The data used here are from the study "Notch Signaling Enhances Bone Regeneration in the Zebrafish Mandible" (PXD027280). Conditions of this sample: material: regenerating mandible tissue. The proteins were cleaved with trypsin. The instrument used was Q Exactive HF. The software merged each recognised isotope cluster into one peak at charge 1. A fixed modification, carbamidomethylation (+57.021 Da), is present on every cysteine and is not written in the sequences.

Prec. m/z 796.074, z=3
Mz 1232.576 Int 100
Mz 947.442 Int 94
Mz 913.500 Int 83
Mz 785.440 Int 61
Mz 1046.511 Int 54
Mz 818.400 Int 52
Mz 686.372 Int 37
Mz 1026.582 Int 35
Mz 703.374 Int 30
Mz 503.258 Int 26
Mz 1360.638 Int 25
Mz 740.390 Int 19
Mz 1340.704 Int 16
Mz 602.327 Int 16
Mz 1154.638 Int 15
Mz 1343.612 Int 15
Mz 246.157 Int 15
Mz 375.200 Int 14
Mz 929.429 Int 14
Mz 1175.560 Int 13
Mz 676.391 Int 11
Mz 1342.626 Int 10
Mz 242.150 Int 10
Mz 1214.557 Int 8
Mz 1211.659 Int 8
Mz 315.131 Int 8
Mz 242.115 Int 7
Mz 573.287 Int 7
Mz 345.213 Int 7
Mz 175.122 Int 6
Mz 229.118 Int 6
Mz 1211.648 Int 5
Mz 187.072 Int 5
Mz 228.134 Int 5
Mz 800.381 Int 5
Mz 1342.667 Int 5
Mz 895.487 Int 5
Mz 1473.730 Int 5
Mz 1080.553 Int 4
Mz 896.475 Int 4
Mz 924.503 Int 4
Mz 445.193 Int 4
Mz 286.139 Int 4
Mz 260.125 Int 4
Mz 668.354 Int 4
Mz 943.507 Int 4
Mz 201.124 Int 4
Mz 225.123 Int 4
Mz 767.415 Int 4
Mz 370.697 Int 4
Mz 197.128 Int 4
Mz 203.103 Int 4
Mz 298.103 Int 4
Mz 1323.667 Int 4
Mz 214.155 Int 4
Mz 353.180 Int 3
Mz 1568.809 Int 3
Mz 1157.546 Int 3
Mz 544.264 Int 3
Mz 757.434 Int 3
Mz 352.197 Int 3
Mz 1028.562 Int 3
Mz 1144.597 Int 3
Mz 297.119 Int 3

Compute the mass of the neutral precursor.
It comes to 2385.200 Da, via (m/z − 1.00728) × 3.

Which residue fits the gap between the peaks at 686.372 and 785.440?
The gap is 99.068, which matches valine (V), residue mass 99.068.

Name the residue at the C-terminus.
Arginine (R)

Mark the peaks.
175.122 y1 | 187.072 int GE | 201.124 int TV | 214.155 int QI-CO | 228.134 int VQ | 229.118 int DL | 242.150 int QI | 246.157 y2 | 286.139 int GEV | 297.119 int QGE-H2O | 315.131 int QGE | 375.200 y3 | 445.193 int LESD | 503.258 y4 | 573.287 b5 | 602.327 y5 | 686.372 b6 | 703.374 y6 | 785.440 b7 | 818.400 y7 | 895.487 b8-H2O | 896.475 b8-NH3 | 913.500 b8 | 929.429 y8-H2O | 947.442 y8 | 1026.582 b9 | 1046.511 y9 | 1154.638 b10 | 1157.546 y10-H2O | 1175.560 y10 | 1211.659 b11 | 1214.557 y11-H2O | 1232.576 y11 | 1323.667 b12-NH3 | 1340.704 b12 | 1342.626 y12-H2O | 1343.612 y12-NH3 | 1360.638 y12 | 1473.730 y13 | 1568.809 b14

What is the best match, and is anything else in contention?
* KLESDLVQIQGEVEDTVQEAR [secure, 99%]

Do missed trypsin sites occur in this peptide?
Uncut after K1; total 1.

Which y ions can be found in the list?
y1, y2, y3, y4, y5, y6, y7, y8, y9, y10, y11, y12 and y13.

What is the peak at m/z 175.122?
At m/z 175.122: y1, corresponding to the last residue (R), charge 1+.